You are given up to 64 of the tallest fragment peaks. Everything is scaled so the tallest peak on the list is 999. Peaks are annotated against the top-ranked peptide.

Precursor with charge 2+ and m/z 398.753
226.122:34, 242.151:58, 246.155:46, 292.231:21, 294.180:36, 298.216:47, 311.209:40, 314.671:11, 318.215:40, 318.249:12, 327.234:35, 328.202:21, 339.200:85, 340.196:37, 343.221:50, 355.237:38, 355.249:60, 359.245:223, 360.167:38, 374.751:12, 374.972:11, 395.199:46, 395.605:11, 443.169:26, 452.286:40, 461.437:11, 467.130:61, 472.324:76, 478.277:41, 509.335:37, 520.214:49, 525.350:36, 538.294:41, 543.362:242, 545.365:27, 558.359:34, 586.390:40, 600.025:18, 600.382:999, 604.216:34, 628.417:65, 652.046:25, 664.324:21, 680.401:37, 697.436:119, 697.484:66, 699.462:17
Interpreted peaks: {"internal GAL": 242.151, "y2+": 246.155, "internal GALL": 355.237, "y3+": 359.245, "internal PGALL": 452.286, "y4+": 472.324, "y5+": 543.362, "y6+": 600.382, "y7+": 697.436}
Peptide: VPGALLAR
Certainty: high
Formula: C36H65N11O9
Protein: Xanthine-guanine phosphoribosyltransferase (gpt, P0A9M6)
Organism: Escherichia coli
Measured neutral mass: 795.491 Da
Residues the ladder does not order: A7-R8

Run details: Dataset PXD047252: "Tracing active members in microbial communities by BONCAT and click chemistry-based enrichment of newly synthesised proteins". Species listed for the study: Saccharomyces cerevisiae and Escherichia coli str. K-12 substr. W3110. Sample conditions: extract: newly synthesised protein eluate (amino acid-blocked streptavidin beads). The sample was digested using trypsin. Recorded on Bruker Daltonics timsTOF series.